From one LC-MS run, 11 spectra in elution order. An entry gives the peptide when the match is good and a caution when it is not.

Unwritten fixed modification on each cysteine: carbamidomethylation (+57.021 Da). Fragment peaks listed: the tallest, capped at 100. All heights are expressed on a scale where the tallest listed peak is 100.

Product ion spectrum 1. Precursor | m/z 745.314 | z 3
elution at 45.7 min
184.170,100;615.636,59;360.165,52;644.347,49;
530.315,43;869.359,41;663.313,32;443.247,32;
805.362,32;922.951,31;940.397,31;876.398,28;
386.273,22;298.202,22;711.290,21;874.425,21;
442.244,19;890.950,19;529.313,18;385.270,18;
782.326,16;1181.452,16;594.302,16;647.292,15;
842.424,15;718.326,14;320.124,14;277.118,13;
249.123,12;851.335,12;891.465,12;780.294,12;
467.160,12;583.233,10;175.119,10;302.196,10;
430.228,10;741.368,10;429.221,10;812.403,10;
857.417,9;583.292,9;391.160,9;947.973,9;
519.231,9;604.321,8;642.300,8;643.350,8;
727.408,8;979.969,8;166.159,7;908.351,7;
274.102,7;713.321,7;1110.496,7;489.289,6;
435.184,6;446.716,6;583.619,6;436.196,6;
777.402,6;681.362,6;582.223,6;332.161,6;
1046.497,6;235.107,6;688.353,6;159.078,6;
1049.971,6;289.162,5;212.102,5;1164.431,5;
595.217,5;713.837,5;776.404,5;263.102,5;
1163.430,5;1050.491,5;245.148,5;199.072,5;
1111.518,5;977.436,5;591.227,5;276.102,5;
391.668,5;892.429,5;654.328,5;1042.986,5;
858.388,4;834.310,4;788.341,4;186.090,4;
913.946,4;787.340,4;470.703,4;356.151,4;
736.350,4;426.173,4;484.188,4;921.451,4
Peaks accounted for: y1 +R 175.119, y2 +N 289.162, y4 +M(+31.99)M 583.233, y5 +Q 711.290, y5 2+ 356.151, y6 +A 782.326, y6 2+ 391.668, y7 +S 869.359, y7 2+ 435.184, y8 +A 940.397, y8 2+ 470.703, y10 +GL 1110.496, b3 +DGF 320.124, b4 +M(+15.99) 467.160, b5 +Q 595.217, b7 +GQ 780.294, b8 +A 851.335, b9 +G 908.351, b12 +SEG 1181.452, y7-H2O 2+ 426.173, b8-CH4SO 787.340, b8-NH3 834.310, b12-NH3 1164.431, int. GSE 274.102, b8-CH4SO iso1 788.341
Best hit: DGFM(+15.99)QGQAGSEGLASAQM(+31.99)MNR [uncertain]; or DGFM(+15.99)QGQAGSEGLASAQMM(+31.99)NR [outside chance]
The peaks do not settle the modification site.
From protein: Flagellar associated protein (Esi_0126_0019, D8LDT0) | Residues: 344-364

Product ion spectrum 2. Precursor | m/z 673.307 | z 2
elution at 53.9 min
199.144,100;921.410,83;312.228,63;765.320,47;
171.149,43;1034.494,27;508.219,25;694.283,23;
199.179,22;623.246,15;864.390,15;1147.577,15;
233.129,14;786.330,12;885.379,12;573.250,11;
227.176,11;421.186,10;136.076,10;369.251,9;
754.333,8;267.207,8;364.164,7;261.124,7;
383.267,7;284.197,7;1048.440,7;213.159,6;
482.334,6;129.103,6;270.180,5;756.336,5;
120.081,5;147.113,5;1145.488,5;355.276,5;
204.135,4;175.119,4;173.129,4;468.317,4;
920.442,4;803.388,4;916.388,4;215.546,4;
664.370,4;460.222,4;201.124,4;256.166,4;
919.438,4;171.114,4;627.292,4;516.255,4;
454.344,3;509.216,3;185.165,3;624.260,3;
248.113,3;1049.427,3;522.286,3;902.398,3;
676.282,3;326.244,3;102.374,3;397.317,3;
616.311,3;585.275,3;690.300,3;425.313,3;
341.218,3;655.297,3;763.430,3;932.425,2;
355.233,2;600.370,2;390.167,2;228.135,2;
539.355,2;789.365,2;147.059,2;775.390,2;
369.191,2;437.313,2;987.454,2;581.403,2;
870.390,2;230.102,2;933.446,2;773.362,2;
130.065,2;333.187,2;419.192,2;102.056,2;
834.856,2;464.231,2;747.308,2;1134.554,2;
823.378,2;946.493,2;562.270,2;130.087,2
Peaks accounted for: y1 +R 175.119, y3 +AS 333.187, y4 +M 464.231, y5 +Y 627.292, y6 +E 756.336, y7 +E 885.379, y8 +Y 1048.440, y9 +P 1145.488, y9 2+ 573.250, b2 +LS 201.124, a2 173.129, a3 270.180, imm E 102.056, imm Y 136.076
Best hit: LSPYEEYMASR [probable]
From protein: Uncharacterized protein (Esi_0048_0112, D7G2R1) | Residues: 53-63 | Peptide ends: one end was not made by the enzyme

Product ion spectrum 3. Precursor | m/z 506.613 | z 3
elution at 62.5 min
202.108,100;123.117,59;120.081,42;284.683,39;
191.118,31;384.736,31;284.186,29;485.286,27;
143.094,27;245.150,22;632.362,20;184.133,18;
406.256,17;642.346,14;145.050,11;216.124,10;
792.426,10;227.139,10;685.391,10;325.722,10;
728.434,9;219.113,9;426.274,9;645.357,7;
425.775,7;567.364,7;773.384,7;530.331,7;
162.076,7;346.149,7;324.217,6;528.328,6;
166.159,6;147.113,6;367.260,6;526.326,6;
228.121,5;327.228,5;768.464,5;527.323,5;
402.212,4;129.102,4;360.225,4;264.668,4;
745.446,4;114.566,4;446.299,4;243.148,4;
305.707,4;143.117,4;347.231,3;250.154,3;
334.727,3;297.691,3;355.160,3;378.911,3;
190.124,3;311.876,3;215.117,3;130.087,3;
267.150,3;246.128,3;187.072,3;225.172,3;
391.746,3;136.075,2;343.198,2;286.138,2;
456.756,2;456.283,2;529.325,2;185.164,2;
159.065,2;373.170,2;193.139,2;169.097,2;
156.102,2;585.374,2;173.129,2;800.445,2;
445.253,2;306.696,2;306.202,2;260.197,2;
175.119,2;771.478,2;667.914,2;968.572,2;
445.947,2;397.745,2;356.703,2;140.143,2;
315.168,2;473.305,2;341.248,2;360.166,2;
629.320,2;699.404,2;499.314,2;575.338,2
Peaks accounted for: y1 +K 147.113, y2 +I 260.197, y3 +S 347.231, y4 +V 446.299, y5 +E 575.338, y6 +G 632.362, y7 +I 745.446, b3 +AK(+14.02)E 343.198, b4 +L 456.283, b5 +A 527.323, b6 +D 642.346, b7 +M 773.384, y1-H2O 129.102, y1-NH3 130.087
Best hit: AK(+14.02)ELADMIGEVSIK [outside chance]; or AKE(+14.02)LADMIGEVSIK [outside chance]
The peaks do not settle the modification site.

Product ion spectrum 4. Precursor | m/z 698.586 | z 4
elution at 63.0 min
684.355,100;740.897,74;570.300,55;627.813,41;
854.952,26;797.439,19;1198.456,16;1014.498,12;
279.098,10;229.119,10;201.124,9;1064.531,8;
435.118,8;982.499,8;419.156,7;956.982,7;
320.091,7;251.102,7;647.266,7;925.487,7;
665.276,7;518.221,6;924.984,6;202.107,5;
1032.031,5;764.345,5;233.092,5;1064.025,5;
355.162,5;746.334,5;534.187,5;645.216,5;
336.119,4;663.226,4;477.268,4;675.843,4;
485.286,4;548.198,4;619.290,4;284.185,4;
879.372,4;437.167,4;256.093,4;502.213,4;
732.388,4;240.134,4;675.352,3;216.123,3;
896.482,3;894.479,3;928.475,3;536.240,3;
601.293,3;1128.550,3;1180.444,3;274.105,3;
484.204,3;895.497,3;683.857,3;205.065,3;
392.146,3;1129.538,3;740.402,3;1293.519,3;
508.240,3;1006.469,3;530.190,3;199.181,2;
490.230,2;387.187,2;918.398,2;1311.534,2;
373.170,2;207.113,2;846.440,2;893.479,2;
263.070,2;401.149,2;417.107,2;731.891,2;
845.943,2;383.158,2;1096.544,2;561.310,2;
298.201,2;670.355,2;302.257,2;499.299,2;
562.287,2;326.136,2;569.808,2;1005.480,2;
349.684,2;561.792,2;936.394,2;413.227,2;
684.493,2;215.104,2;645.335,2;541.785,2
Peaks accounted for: y3 +HTR 413.227, y6 2+ +PTS 349.684, y8 2+ +RV 477.268, y9 2+ +Q(+0.98) 541.785, y10 2+ +G 570.300, y11 2+ +D 627.813, y12 2+ +L 684.355, y13 2+ +I 740.897, y15 2+ +DL 854.952, y16 2+ +M(+15.99) 928.475, y17 2+ +G 956.982, y18 2+ +D 1014.498, y19 2+ +V 1064.025, y20 2+ +E 1128.550, b2 +YD 279.098, b3 +G 336.119, b4 +T 437.167, b5 +V 536.240, b6 +E 665.276, b7 +V 764.345, b8 +D 879.372, b9 +G 936.394, b11 +M(+15.99)D 1198.456, b12 +L 1311.534, y10-NH3 2+ 561.792, y12-H2O 2+ 675.352, y12-NH3 2+ 675.843, y13-H2O 2+ 731.891, y13-NH3 2+ 732.388, y15-H2O 2+ 845.943, y15-NH3 2+ 846.440, y17-CH4SO 2+ 924.984, y18-CH4SO 2+ 982.499, y18-H2O 2+ 1005.480, y19-CH4SO 2+ 1032.031, y20-CH4SO 2+ 1096.544, b4-H2O 419.156, b5-H2O 518.221, b6-H2O 647.266, b7-H2O 746.334, b11-H2O 1180.444, b12-H2O 1293.519, a2 251.102, a5 508.240, int. TV 201.124, int. GM(+15.99) 205.065, int. VD 215.104, int. VE 229.119, int. DGT-H2O 256.093, int. M(+15.99)D 263.070, int. DGT 274.105, int. DGM(+15.99) 320.091, int. DGTV 373.170, int. GTVE 387.187, int. DGM(+15.99)D 435.118, y17-CH4SO 2+ iso1 925.487, y19 2+ iso1 1064.531
Best hit: YDGTVEVDGM(+15.99)DLILDGQ(+0.98)RVPTSHTR [probable]
From protein: Glyceraldehyde-3-phosphate dehydrogenase (GAP, D7FSU9) | Residues: 97-121

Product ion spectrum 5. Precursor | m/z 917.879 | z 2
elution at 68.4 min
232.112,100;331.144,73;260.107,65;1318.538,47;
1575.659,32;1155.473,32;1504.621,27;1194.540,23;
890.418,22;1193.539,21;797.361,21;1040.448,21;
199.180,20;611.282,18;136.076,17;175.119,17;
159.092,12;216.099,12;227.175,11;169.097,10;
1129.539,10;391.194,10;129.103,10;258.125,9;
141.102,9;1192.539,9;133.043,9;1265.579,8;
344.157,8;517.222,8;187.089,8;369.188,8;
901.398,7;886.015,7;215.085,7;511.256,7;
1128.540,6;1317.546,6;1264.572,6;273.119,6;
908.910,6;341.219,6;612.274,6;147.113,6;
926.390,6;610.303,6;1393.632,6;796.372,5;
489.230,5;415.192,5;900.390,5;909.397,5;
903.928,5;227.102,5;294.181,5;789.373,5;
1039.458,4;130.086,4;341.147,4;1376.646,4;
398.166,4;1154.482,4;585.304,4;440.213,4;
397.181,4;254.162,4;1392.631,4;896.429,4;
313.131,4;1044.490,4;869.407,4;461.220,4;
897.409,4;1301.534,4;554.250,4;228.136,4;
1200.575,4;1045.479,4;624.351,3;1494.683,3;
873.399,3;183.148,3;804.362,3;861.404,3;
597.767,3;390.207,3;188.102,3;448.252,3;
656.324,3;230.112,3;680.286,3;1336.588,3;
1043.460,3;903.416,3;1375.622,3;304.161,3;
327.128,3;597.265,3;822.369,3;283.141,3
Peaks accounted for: y1 +R 175.119, y2 +Q(+0.98) 304.161, y3 +S 391.194, y4 +Y 554.250, y5 +G 611.282, y6 +W 797.361, y7 +E 926.390, y8 +N 1040.448, y9 +D 1155.473, y10 +Y 1318.538, y11 +W 1504.621, y12 +A 1575.659, b2 +CV 260.107, b3 +A 331.144, b4 +W 517.222, b5 +Y 680.286, b3-H2O 313.131, a1 133.043, a2 232.112, a4 489.230, int. AW 258.125, imm Y 136.076, imm W 159.092
Best hit: CVAWYDNEWGYSQ(+0.98)R [secure]
From protein: Glyceraldehyde-3-phosphate dehydrogenase (GAP, D7FSU9) | Residues: 353-366

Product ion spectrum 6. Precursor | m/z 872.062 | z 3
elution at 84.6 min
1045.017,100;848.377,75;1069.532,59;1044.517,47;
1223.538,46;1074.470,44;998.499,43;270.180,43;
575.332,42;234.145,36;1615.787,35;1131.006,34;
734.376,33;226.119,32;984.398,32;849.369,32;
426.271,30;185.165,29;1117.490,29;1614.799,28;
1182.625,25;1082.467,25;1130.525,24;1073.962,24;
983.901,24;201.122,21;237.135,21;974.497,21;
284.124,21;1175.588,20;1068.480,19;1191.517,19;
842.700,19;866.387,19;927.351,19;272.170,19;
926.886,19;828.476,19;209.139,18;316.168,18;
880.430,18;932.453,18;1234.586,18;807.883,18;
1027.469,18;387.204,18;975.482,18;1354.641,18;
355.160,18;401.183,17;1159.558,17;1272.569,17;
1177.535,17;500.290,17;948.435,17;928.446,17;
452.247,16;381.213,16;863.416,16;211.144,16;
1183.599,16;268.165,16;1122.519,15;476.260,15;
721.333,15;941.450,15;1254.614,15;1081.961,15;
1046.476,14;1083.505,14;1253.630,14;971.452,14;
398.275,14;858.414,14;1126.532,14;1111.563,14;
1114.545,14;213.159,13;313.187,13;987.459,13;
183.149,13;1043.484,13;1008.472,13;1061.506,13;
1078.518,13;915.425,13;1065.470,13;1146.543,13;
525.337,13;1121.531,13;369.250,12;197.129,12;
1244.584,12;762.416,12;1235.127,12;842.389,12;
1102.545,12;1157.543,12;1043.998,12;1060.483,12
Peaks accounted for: y2 +SK 234.145, y3 +F 381.213, y4 +A 452.247, y7 +NPV 762.416, y11 1272.569, y19 2+ 1073.962, y20 2+ +L 1130.525, y22 2+ +GE 1223.538, y23 3+ +P 848.377, b3 +APG 226.119, b4 +E 355.160, b10 971.452, y19-NH3 2+ 1065.470, precursor-NH3 3+ 866.387, y19 2+ iso1 1074.470
Best hit: APGELGNFGQAWNPYPDNPVAFSK with a calcium ion in place of two protons (+37.947 Da) (unlocalised) [uncertain]

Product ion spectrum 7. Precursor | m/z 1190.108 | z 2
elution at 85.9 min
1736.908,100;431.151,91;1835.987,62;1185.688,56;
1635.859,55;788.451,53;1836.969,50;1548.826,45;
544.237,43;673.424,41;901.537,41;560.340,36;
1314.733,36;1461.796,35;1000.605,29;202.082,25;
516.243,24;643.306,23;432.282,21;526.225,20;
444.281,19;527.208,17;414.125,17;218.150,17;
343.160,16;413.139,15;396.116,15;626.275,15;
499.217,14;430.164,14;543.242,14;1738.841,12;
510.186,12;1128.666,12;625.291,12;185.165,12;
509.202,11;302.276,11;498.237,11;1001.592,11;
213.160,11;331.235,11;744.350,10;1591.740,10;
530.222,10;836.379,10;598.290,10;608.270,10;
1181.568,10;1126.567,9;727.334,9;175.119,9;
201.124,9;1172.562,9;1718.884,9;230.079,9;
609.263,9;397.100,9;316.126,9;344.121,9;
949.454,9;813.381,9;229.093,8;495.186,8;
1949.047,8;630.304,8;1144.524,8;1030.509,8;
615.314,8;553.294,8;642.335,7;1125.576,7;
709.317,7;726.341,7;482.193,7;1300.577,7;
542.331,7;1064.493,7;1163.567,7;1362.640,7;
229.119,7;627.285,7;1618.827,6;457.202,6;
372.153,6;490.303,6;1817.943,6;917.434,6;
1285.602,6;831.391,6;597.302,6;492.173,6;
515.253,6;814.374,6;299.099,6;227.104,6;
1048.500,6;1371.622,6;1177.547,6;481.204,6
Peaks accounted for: y2 +AK 218.150, y3 +L 331.235, y4 +T 432.282, y5 +Q 560.340, y6 +I 673.424, y7 +D 788.451, y8 +I 901.537, y9 +V 1000.605, y10 +Q 1128.666, y11 +G 1185.688, y12 +E 1314.733, y13 +F 1461.796, y14 +S 1548.826, y15 +S 1635.859, y16 +T 1736.908, y17 +V 1835.987, y18 +I 1949.047, b2 +SN 202.082, b3 +N 316.126, b4 +N(+0.98) 431.151, b5 +I 544.237, b6 +V 643.306, b7 +T 744.350, b8 +S 831.391, y2-NH3 201.124, y5-H2O 542.331, y15-NH3 1618.827, y16-H2O 1718.884, b3-NH3 299.099, b4-H2O 413.139, b4-NH3 414.125, b5-H2O 526.225, b5-NH3 527.208, b6-H2O 625.291, b6-NH3 626.275, b7-H2O 726.341, b7-NH3 727.334, b8-H2O 813.381, a5 516.243, a6 615.314, int. IV-CO 185.165, int. IV 213.160, int. NN 229.093, int. N(+0.98)I 229.119, int. NN(+0.98) 230.079, int. NN(+0.98)I 343.160, int. NNN(+0.98) 344.121, int. NNN(+0.98)I 457.202
Best hit: SNNN(+0.98)IVTSSFEGQVIDIQTLAK [favoured]; or SNN(+0.98)NIVTSSFEGQVIDIQTLAK [outside chance]
The peaks do not settle the modification site.
From protein: Cytochrome f (petA, D1J7B1) | Residues: 197-218

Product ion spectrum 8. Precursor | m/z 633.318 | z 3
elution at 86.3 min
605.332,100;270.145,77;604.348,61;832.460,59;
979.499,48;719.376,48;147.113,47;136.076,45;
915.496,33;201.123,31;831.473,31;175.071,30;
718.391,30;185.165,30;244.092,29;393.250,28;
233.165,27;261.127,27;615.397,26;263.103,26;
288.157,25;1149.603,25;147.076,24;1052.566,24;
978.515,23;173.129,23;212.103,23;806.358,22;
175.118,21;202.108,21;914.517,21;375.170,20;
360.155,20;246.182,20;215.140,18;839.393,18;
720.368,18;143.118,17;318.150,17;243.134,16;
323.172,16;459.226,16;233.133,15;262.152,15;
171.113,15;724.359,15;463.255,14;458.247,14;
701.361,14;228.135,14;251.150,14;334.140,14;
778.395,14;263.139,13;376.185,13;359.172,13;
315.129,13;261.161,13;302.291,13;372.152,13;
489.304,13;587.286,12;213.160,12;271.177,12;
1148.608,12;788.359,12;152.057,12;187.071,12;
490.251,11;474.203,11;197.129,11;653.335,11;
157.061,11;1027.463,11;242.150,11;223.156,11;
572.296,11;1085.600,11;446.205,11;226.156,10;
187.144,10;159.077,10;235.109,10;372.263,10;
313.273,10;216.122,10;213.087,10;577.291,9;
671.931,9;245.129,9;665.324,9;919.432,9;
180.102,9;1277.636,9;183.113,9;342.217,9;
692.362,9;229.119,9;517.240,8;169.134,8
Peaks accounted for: y1 +K 147.113, y2 +V 246.182, y3 +F 393.250, y3 2+ 197.129, y5 +PN 604.348, y6 +N(+0.98) 719.376, y7 +L 832.460, y8 +M(+15.99) 979.499, y8 2+ 490.251, y10 +GI 1149.603, b2 +SS 175.071, b3 +I 288.157, y8-CH4SO 915.496, y10-CH4SO 1085.600, b2-H2O 157.061, b3-H2O 270.145, b9-H2O 788.359, a2 147.076, int. AGI 242.150, int. DAG 244.092, int. DAGA 315.129, int. GIM(+15.99) 318.150, int. FDA 334.140, int. PNF 359.172, int. IFD 376.185, int. N(+0.98)PNF 474.203
Best hit: SSIFDAGAGIM(+15.99)LN(+0.98)PNFVK [uncertain]; or SSIFDAGAGIM(+15.99)LNPN(+0.98)FVK [uncertain]
The peaks do not settle the modification site.
From protein: Glyceraldehyde-3-phosphate dehydrogenase (GAP, D7FSU9) | Residues: 335-352

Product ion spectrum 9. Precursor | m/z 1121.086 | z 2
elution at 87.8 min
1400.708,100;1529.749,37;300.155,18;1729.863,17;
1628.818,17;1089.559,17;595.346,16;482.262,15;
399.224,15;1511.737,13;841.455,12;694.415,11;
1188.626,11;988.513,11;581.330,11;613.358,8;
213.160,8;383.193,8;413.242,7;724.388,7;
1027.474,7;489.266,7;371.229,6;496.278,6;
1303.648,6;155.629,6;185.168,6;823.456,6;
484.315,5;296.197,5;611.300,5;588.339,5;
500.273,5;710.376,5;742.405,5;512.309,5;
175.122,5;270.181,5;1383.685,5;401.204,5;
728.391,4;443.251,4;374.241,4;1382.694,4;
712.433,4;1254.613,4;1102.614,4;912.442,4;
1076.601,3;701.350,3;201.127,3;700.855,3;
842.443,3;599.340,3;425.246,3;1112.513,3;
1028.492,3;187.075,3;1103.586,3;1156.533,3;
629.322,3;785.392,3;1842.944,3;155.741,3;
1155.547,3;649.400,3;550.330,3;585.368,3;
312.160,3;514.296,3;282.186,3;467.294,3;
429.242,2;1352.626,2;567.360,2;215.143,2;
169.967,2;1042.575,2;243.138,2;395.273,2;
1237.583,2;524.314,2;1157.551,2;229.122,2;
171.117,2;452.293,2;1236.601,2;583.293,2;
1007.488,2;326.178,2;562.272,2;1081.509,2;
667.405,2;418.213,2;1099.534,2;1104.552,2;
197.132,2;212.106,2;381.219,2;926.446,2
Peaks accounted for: y3 +QVK 374.241, y4 +D 489.266, y5 +V 588.339, y9 988.513, y10 +T 1089.559, y11 +V 1188.626, y12 +D 1303.648, y13 2+ +P 700.855, y14 +E 1529.749, y15 +V 1628.818, y16 +T 1729.863, y17 +L 1842.944, b2 +VL 213.160, b3 +G 270.181, b4 +E 399.224, b5 +L 512.309, b6 +T 613.358, b7 +V 712.433, b8 +E 841.455, y13-NH3 1383.685, y14-H2O 1511.737, b4-H2O 381.219, b6-H2O 595.346, b7-H2O 694.415, b8-H2O 823.456, a2 185.168, a4 371.229, a5 484.315, int. LGE 300.155, int. GELT 401.204, int. LGEL 413.242, int. ELTV 443.251
Best hit: VLGELTVEPDVTFN(-17.03)GVVDQVK [favoured]

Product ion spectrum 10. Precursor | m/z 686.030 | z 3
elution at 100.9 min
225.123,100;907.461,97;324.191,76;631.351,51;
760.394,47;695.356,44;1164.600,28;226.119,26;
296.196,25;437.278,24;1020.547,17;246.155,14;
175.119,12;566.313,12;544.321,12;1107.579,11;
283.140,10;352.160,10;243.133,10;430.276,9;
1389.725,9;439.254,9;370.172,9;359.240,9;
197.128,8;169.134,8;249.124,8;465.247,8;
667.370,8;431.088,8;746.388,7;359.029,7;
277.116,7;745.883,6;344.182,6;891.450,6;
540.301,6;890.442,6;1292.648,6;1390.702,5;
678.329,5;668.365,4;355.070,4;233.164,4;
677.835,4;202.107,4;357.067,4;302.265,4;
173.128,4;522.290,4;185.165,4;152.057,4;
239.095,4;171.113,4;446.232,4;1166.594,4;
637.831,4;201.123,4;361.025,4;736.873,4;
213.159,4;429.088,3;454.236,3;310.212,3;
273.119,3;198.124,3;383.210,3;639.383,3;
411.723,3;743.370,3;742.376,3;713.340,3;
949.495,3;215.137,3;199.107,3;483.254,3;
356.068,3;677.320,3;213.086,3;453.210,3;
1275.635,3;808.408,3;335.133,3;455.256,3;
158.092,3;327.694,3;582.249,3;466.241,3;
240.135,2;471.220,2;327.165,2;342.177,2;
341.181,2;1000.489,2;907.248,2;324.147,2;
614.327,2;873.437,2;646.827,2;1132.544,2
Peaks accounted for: y1 +R 175.119, y2 +A 246.155, y3 +I 359.240, y4 +A 430.276, y5 +N 544.321, y6 +S 631.351, y7 +E 760.394, y8 +F 907.461, y8 2+ 454.236, y9 +I 1020.547, y10 +S 1107.579, y11 +G 1164.600, y12 +Q 1292.648, y12 2+ 646.827, y13 +P 1389.725, y13 2+ 695.356, y14 2+ +T 745.883, b2 +(+27.99)-VP 225.123, b3 +V 324.191, b4 +L 437.278, b5 +E 566.313, b6 +T 667.370, b9 +PQG 949.495, y1-NH3 158.092, y6-NH3 614.327, y7-H2O 742.376, y7-NH3 743.370, y8-NH3 890.442, y12-NH3 1275.635, y12-H2O 2+ 637.831, y14-H2O 2+ 736.873, a2 197.128, a3 296.196, int. TP-CO 171.113, int. SI-CO 173.128, int. VL-CO 185.165, int. PQ-CO 198.124, int. TP 199.107, int. SI 201.123, int. VL 213.159, int. LE-CO 215.137, int. PQ 226.119, int. LE 243.133, int. FE-CO 249.124, int. QGS 273.119, int. FE 277.116, int. PQG 283.140, int. PVL 310.212, int. TPQ 327.165, int. LET 344.182, int. PQGS 370.172, int. PVLE 439.254, int. PQGSI 483.254, int. PVLET 540.301, y14 2+ iso1 746.388, y8-NH3 iso1 891.450
Best hit: (+27.99)-VPVLETPQGSIFESNAIAR [probable]
From protein: Eukaryotic elongation factor-1 B gamma (EEF1Bgamma, D7G6C4) | Residues: 53-71

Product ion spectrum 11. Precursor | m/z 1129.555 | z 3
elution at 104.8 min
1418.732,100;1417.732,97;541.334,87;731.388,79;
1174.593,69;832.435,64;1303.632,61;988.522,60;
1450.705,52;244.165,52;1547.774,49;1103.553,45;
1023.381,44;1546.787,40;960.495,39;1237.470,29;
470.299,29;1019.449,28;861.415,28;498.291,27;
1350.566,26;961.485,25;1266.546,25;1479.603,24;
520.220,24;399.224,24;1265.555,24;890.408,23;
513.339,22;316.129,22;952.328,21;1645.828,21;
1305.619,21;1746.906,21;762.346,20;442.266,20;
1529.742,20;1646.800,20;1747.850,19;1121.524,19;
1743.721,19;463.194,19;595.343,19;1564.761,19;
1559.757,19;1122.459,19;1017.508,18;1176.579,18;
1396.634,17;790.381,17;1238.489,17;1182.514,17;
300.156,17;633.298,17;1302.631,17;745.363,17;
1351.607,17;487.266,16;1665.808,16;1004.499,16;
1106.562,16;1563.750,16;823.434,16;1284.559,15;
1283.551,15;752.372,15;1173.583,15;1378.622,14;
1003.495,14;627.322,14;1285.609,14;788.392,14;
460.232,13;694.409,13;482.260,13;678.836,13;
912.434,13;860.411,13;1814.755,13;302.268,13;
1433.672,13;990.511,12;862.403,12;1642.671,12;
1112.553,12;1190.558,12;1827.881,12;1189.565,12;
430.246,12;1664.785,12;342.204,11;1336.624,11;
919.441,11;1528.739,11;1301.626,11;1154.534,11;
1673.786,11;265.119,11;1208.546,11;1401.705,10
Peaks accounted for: y2 +PK 244.165, y3 +W 430.246, y4 +G 487.266, y6 +PF 731.388, y7 +T 832.435, y9 +GV 988.522, y10 +D 1103.553, y11 +A 1174.593, y12 +E 1303.632, y13 +F 1450.705, y16 +YTL 1827.881, y26 2+ 1529.742, b4 442.266, b5 +V 541.334, b13 1559.757, b15 2+ +YT 912.434, y12-H2O 1285.609, y13-NH3 1433.672, y15-H2O 1646.800, b27-NH3 2+ 1563.750, a5 513.339, int. GIE 300.156, int. ELV 342.204, int. KELV 470.299, int. PW(+31.99)FG 520.220, int. PW(+31.99)FGI 633.298, int. PW(+31.99)FGIE 762.346
Best hit: AKELVPW(+31.99)FGIEQEYTLFEADGVTPFGWPK [favoured]

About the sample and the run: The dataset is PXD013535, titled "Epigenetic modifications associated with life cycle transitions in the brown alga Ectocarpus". In terms of species, the sample is from Ectocarpus siliculosus. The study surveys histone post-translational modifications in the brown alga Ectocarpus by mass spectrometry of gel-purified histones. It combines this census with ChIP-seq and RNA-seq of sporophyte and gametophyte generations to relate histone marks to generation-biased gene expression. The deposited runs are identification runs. Sample details: strain: Ec32; material: histones from isolated nuclei; extract: acid-extracted histones, SDS-PAGE gel band, protease digest. Digested with trypsin. Fragment spectra were generated by HCD and measured on Q Exactive HF-X.